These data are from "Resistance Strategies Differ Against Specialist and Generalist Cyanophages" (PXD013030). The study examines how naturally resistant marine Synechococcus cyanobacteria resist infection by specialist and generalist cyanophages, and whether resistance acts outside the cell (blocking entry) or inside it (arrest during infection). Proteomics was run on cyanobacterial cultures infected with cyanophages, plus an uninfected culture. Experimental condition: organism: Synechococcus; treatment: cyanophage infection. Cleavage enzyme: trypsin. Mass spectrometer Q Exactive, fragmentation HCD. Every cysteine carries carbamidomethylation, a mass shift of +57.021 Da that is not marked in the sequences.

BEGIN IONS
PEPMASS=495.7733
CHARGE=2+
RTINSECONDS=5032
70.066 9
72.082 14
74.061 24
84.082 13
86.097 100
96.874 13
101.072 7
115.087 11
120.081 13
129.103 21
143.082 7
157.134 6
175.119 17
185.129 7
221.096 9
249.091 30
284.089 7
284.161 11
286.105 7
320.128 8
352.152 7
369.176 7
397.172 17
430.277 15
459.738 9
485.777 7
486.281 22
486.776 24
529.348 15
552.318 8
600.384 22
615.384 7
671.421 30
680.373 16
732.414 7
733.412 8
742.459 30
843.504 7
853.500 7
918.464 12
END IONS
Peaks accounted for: 175.119 [y(1) +R]; 430.277 [y(4) +AAL]; 529.348 [y(5) +V]; 600.384 [y(6) +A]; 671.421 [y(7) +A]; 742.459 [y(8) +A]; 843.504 [y(9) +T]; 249.091 [b(2) +M(+15.99)T]; 320.128 [b(3) +A]; 221.096 [a(2)]; 115.087 [int(AA-CO)]; 143.082 [int(AA)]; 157.134 [int(AL-CO)]; 185.129 [int(AL)]; 72.082 [imm. V]; 74.061 [imm. T]; 86.097 [imm. L/I]
Suggested sequence: M(+15.99)TAAAVAALR
Estimated confidence: very strong
Runners-up: -
Modified residues: oxidation on M1
Chemical formula: C41H75N13O13S
Precursor mass error: -0.8 ppm
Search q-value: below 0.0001